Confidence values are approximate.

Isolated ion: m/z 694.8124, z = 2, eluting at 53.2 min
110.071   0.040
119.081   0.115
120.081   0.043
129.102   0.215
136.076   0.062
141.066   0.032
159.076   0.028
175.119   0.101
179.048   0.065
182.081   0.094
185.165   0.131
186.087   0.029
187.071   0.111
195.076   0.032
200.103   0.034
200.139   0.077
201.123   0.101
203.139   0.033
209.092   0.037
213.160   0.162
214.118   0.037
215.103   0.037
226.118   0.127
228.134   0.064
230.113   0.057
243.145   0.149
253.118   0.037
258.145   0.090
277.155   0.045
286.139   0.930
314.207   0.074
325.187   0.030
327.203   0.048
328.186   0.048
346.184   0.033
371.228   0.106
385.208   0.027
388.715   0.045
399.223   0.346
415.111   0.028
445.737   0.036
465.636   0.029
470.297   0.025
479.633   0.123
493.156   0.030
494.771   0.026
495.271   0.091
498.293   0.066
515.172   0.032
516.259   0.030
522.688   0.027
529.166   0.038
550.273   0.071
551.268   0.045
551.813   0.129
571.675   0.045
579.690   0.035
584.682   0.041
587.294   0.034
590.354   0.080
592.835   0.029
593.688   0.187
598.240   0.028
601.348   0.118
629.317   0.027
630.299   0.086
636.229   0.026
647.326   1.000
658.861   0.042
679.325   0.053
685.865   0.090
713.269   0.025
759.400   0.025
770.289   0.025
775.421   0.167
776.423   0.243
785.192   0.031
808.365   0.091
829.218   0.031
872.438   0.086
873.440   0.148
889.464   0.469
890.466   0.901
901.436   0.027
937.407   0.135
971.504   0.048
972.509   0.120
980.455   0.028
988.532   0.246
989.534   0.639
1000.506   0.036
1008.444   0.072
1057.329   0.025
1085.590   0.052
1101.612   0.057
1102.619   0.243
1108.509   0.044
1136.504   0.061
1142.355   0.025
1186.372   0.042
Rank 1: RMVEYEEAQAY
Estimated probability: 0.75
Runners-up: nothing close
Matched peaks: 937.407 (b7), 182.081 (y1), 808.365 (b6), 1008.444 (b8), 136.076 (imm. Y), 1136.504 (b9), 679.325 (b5), 1108.509 (a9), 253.118 (y2), 516.259 (b4), 980.455 (a8)

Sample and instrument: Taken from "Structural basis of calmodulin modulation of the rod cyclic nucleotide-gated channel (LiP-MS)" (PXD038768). The sample originates from Bos taurus. Rod outer segments in LiP buffer, calmodulin titration, 5 min proteinase K or water, boiled, deoxycholate, TCEP/iodoacetamide, trypsin/Lys-C, C18 cleanup; Easy-nLC 1200 C18 120 min gradient, Orbitrap Exploris 480, 41-window DIA; pooled DDA for library. Sample details: material: rod outer segment membranes. Proteolytic enzyme: trypsin. Instrument: Orbitrap Exploris 480 (fragmentation by HCD).